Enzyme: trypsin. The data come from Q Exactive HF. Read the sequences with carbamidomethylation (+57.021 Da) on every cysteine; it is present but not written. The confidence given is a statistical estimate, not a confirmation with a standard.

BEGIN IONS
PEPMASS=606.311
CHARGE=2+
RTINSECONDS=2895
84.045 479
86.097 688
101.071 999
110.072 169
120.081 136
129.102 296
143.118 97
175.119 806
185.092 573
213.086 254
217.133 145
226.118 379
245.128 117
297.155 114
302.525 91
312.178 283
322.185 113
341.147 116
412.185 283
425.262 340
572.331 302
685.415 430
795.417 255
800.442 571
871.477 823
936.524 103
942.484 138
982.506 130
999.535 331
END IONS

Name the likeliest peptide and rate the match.
DPQADLFLHR
Chance of being right: 99%
Other possibilities: n/a

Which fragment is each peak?
175.119 = y1+; 312.178 = y2+; 425.262 = y3+; 572.331 = y4+; 685.415 = y5+; 800.442 = y6+; 871.477 = y7+; 999.535 = y8+; 213.086 = b2+; 341.147 = b3+; 412.185 = b4+; 982.506 = y8-NH3+; 185.092 = a2+; 226.118 = internal-PQ; 297.155 = internal-PQA; 84.045 = imm. Q-NH3; 86.097 = imm. L/I; 101.071 = imm. Q; 110.072 = imm. H; 120.081 = imm. F

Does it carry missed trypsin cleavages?
Zero.